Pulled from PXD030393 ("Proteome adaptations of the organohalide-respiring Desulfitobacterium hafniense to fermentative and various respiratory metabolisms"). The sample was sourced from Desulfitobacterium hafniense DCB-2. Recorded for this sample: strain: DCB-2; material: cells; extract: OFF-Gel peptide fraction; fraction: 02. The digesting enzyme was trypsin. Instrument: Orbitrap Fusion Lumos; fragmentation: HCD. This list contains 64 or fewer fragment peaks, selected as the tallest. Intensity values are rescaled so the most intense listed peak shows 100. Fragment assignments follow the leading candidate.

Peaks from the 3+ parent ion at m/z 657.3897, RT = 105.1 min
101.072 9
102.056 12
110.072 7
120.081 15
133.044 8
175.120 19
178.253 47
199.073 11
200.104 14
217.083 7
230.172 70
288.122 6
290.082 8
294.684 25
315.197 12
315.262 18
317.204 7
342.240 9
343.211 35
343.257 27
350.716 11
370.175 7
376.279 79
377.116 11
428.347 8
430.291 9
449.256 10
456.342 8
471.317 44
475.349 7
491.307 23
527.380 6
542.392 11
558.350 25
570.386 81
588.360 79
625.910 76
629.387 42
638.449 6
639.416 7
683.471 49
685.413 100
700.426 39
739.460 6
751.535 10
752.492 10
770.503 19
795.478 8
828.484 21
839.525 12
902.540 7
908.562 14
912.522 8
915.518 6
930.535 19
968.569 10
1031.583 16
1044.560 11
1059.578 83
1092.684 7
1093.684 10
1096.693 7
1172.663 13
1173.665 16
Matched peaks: 101.072 is Q immonium | 102.056 is E immonium | 133.044 is C(cam) immonium | 230.172 is whole tag | 290.082 is int C[Carbamidomethyl]E | 294.684 is y(3)(2+) | 315.262 is a(1) | 343.211 is y(4)(2+) | 343.257 is b(1) | 376.279 is y(1) | 377.116 is int SC[Carbamidomethyl]E | 471.317 is b(2) | 491.307 is y(2) | 542.392 is a(3) | 570.386 is b(3) | 588.360 is y(3) | 683.471 is b(4) | 685.413 is y(4) | 752.492 is b(5)-H2O | 770.503 is b(5) | 902.540 is a(6) | 912.522 is b(6)-H2O | 930.535 is b(6) | 1031.583 is a(7) | 1059.578 is b(7) | 1172.663 is b(8) | 1173.665 is b(8) isotope
Top candidate: [TMT6plex]-LQVISC[Carbamidomethyl]EILPPDK[TMT6plex] (99%)
Modified residues: a TMT 6/10/11-plex tag on the N-terminus, carbamidomethylation on C6 and a TMT 6/10/11-plex tag on K13
Formula: C83[13C]8H154N18[15N]2O25S
Monoisotopic mass: 1969.1324 Da
Intensity explained: 62%
Backbone bonds with an ion: 12 of 12
Species: Desulfitobacterium hafniense
Measured neutral mass: 1969.147 Da
Order not fixed by the main ion series: none